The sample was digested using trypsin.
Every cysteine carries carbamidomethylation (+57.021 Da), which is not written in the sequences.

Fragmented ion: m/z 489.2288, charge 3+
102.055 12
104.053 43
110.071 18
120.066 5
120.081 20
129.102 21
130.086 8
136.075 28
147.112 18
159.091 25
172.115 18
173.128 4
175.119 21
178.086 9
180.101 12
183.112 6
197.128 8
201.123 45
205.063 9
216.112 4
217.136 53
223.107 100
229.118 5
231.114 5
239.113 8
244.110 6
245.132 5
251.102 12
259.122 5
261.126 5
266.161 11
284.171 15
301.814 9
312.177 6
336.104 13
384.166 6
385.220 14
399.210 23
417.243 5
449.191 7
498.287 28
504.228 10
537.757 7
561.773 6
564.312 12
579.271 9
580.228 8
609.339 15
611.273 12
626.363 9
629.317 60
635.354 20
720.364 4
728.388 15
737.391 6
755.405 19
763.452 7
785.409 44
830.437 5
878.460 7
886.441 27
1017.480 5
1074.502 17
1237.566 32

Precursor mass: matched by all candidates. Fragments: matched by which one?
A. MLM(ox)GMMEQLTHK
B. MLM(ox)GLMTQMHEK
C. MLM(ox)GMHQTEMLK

Option A. For the b and y ions, the match counts are 13 for A, 7 for B and 9 for C.

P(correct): 90%
Could also be: M(ox)LMGMMEQLTHK, probability 10%
Fragment annotation for the first candidate:
- 102.055: immonium E
- 104.053: immonium M
- 110.071: immonium H
- 129.102: y1-H2O
- 130.086: y1-NH3
- 147.112: y1
- 217.136: a2
- 245.132: b2
- 266.161: y2-H2O
- 284.171: y2
- 336.104: internal M(ox)GM
- 385.220: y3
- 449.191: b4
- 537.757: y9(2+)
- 579.271: y10-CH4SO(2+)
- 580.228: b5
- 609.339: y5-NH3
- 611.273: y10(2+)
- 626.363: y5
- 737.391: y6-H2O
- 755.405: y6
- 886.441: y7
- 1017.480: y8
- 1074.502: y9
Likely also present: DLDDEDKAFLER/3 at m/z 489.23, with y1 175.119, b2 229.118, y3 417.243, y4 564.312, y5 635.354, y10 1237.566